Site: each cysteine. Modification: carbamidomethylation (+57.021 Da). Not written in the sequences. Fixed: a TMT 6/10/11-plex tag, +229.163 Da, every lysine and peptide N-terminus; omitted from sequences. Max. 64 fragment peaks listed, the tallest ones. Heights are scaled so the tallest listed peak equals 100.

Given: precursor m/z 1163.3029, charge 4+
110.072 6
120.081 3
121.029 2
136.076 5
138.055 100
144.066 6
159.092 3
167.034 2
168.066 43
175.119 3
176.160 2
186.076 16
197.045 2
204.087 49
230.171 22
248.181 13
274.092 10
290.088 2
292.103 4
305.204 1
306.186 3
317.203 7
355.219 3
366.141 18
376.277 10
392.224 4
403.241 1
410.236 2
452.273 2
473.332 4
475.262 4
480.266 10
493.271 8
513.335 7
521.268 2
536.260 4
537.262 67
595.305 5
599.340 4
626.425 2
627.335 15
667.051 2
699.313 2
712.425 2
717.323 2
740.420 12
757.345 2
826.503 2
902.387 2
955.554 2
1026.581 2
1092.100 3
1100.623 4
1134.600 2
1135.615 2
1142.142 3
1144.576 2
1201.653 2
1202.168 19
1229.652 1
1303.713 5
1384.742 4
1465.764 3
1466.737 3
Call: GLGFNLTELAEAEIHK, glycosylated (about 2450 Da of glycan, composition uncertain) (high)
Measured neutral mass: 4649.182 Da
Identified fragments: 110.072 -> imm(H), 120.081 -> imm(F), 138.055 -> HexNAc fragment, 144.066 -> HexNAc fragment, 168.066 -> HexNAc-2H2O, 186.076 -> HexNAc-H2O, 204.087 -> HexNAc, 230.171 -> cleaved tag, 274.092 -> NeuAc-H2O, 292.103 -> NeuAc, 305.204 -> y3-NH3 2+, 366.141 -> HexHexNAc, 376.277 -> y1, 513.335 -> y2, 626.425 -> y3, 826.503 -> y5, 955.554 -> y6, 1026.581 -> y7, 1100.623 -> Y0 2+, 1202.168 -> Y1 2+, 1303.713 -> Y2 2+, 1384.742 -> Y3 2+, 1465.764 -> Y4 2+

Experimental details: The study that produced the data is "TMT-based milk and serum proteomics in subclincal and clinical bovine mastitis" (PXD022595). The specimen is from Bos taurus. Naturally occurring bovine mastitis was studied by quantifying milk and serum proteome changes in healthy cows, cows with subclinical mastitis and cows with clinical mastitis. Samples from individual cows were TMT sixplex labelled together with a pooled internal standard and analysed by shotgun LC-MS/MS; these runs are the serum sets. Experimental condition: material: serum. Digestion enzyme: trypsin. The spectra were recorded on Q Exactive.